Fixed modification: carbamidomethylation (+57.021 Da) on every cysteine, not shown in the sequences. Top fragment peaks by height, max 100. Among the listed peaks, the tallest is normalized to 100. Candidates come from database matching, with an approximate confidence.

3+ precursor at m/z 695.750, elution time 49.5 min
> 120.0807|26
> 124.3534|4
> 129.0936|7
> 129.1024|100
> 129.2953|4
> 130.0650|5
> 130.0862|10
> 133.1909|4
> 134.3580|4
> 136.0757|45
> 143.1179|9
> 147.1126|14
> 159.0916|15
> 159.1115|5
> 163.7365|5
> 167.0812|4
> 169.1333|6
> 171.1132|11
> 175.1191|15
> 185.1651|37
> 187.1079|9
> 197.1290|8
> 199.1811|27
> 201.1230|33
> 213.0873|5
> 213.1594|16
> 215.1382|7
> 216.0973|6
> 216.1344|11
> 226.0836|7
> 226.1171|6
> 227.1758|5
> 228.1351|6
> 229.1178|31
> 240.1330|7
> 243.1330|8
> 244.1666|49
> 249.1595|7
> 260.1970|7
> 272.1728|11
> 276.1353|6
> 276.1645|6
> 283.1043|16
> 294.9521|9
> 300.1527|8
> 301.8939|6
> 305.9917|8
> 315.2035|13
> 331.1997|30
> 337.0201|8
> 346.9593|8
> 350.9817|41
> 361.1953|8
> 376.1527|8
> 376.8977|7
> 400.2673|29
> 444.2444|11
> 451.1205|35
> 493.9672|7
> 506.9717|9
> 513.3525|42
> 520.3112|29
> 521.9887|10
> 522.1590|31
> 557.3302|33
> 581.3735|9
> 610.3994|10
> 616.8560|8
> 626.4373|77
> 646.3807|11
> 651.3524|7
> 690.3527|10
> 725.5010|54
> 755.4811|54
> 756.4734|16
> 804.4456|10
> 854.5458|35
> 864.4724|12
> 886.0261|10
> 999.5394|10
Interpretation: VSKEIFNKATLEVILRPK (confidence 99%)
Modified residues: none
Formula: C96H165N25O26
Theoretical neutral mass: 2084.2358 Da
Explained intensity: 38%
Bonds covered: 11 of 17
Source protein: Exosome complex component RRP46 (EXOSC5, Q9NQT4)
Order not fixed by the main ion series: V1-S2, F6-L11
Fragment matches: y1-18 129.10, y5 626.44, y6 725.50, y2 244.17, y4 513.35, y7 854.55, b5 557.33, y3 400.27, immonium F 120.08, y1 147.11, b3 315.20, b4 444.24, y15^2 886.03, y1-17 130.09, b2 187.11, a2 159.11

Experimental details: Organism(s): Homo sapiens. The peptides result from digestion with trypsin. Fragmentation method: HCD.